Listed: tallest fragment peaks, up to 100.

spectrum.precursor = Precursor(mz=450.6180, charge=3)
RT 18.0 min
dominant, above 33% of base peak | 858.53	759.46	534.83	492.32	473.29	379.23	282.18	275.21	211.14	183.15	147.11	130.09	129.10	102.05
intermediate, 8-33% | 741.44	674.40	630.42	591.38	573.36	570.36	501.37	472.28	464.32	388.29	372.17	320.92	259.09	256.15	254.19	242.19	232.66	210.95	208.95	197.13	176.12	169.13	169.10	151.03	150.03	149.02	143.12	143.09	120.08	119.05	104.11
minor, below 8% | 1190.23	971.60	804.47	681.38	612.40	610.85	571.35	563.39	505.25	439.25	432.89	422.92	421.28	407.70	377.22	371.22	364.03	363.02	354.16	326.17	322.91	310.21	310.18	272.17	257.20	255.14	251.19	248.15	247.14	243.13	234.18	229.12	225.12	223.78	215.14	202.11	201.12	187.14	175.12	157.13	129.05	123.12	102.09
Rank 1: PLAPIVEELLKK
Estimated probability: 99%
PTMs: none
Chemical formula: C64H112N14O17
Theoretical neutral mass: 1348.8330 Da
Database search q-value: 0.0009
Protein: Major vault protein beta (mvpB, P54659)
Location: 427-438
Observed mass: 1348.832 Da
Stretches of unproven order: P1-L2
Peak assignments: 183.15 a2, 129.10 y1-H2O, 282.18 b3, 492.32 b5, 759.46 y6, 211.14 b2, 379.23 b4, 534.83 y9²⁺, 147.11 y1, 102.05 immonium E, 275.21 y2, 858.53 y7, 130.09 y1-NH3, 464.32 a5, 630.42 y5, 242.19 internal LK, 501.37 y4, 591.38 b6, 741.44 y6-H2O, 388.29 y3, 259.09 internal EE, 372.17 internal EEL, 570.36 y10²⁺, 169.10 internal AP, 254.19 a3, 371.22 y6-H2O²⁺, 563.39 a6, 310.21 internal PIV, 681.38 internal PIVEEL, 225.12 internal EL-H2O, 971.60 y8, 354.16 internal EEL-H2O, 612.40 y5-H2O, 229.12 internal VE, 201.12 internal VE-CO, 243.13 internal EL, 251.19 y4²⁺, 257.20 y2-H2O, 439.25 internal PIVE, 215.14 internal EL-CO

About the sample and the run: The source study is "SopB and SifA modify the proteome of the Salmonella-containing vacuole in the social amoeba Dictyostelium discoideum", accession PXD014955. The study's record names Dictyostelium discoideum and Salmonella enterica subsp. enterica serovar Typhimurium str. 14028S. Conditions of this sample: fraction: gel slice 3. The digestion used trypsin. Fragmentation: HCD; instrument: Q Exactive.